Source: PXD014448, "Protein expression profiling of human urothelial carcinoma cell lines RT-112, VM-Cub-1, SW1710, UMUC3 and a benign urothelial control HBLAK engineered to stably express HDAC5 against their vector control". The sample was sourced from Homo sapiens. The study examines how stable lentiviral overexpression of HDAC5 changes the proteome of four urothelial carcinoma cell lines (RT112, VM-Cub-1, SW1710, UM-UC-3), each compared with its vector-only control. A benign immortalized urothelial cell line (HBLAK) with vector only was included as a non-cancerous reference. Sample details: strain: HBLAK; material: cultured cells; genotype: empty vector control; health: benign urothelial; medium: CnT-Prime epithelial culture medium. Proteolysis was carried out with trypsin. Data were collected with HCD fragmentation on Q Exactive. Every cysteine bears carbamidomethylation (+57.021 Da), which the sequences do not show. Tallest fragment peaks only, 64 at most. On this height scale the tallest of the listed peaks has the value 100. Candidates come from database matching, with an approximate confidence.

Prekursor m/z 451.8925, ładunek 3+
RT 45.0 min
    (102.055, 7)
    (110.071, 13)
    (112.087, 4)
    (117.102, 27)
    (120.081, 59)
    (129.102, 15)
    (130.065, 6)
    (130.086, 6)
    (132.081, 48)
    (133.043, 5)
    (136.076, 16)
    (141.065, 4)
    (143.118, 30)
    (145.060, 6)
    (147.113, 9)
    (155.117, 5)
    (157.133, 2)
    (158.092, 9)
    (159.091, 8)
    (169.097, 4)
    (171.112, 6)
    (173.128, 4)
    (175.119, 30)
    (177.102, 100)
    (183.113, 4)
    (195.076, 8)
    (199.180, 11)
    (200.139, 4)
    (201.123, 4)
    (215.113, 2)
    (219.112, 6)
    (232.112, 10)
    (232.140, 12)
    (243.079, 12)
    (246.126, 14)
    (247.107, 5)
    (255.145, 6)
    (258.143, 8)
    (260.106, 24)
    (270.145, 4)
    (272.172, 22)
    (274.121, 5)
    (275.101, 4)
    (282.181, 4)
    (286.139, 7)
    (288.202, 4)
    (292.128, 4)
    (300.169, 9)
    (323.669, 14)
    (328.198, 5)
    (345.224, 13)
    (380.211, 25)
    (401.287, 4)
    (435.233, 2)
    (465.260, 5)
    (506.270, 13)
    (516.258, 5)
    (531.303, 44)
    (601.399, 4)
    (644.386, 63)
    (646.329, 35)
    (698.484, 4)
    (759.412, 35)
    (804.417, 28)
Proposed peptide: TPSSSSTLAYSPR
Estimated probability: 0.90
Formula: C57H92N16O22
Monoisotopic mass: 1352.6572 Da
Precursor mass error: -1.1 ppm
Intensity explained: 12%
Cleavages seen: 3 of 12
Observed mass: 1352.656 Da
Residues the ladder does not order: T1-S3, S4-S11
Interpreted peaks:
- imm R-NH3, 112.087
- imm Y, 136.076
- y1-NH3, 158.092
- a2, 171.112
- y1, 175.119
- y2-NH3, 255.145
- a3, 258.143
- y2, 272.172
- b3, 286.139